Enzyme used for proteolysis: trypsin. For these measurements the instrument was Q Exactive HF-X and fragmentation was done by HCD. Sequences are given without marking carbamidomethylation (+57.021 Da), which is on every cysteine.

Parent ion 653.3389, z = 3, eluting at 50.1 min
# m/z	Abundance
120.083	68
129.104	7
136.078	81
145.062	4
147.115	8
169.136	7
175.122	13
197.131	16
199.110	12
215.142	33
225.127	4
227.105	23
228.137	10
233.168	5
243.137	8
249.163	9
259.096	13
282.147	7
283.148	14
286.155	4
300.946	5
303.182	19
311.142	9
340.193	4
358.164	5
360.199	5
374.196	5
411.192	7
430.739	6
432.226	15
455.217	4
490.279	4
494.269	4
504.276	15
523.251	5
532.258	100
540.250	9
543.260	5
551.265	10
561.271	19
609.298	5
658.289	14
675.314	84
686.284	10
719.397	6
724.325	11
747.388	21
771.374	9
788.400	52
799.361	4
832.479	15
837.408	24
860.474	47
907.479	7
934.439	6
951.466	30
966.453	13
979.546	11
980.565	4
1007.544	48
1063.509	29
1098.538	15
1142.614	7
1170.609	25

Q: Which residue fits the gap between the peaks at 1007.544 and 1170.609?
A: The match is tyrosine (Y): gap 163.065, residue mass 163.063.

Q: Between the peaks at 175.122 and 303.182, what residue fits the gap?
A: The gap amounts to 128.060; the matching residue is glutamine (Q) at residue mass 128.059.

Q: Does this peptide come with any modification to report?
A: No, none.

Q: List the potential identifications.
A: GSSYRPVIFYLNEEQR - confident

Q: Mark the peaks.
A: 120.08 = immonium F, 136.08 = immonium Y, 145.06 = b2, 169.14 = PV-28 internal, 175.12 = y1, 197.13 = PV internal, 228.14 = LN internal, 259.10 = EE internal, 283.15 = FY-28 internal, 286.16 = y2-17, 303.18 = y2, 311.14 = FY internal, 374.20 = b7^2, 430.74 = b8^2, 432.23 = y3, 504.28 = b9^2, 543.26 = y4-18, 551.27 = b5, 561.27 = y4, 658.29 = y5-17, 675.31 = y5, 719.40 = a7, 747.39 = b7, 771.37 = y6-17, 788.40 = y6, 832.48 = a8, 860.47 = b8, 907.48 = y14^2, 934.44 = y7-17, 951.47 = y7, 979.55 = a9, 1007.54 = b9, 1098.54 = y8, 1142.61 = a10, 1170.61 = b10
Likely also present: ELPEIDDEFAK, charge 2, m/z 653.32; its peaks: 147.12 = y1, 243.14 = b2, 340.19 = b3, 494.27 = y4, 609.30 = y5, 724.33 = y6, 837.41 = y7, 966.45 = y8, 1063.51 = y9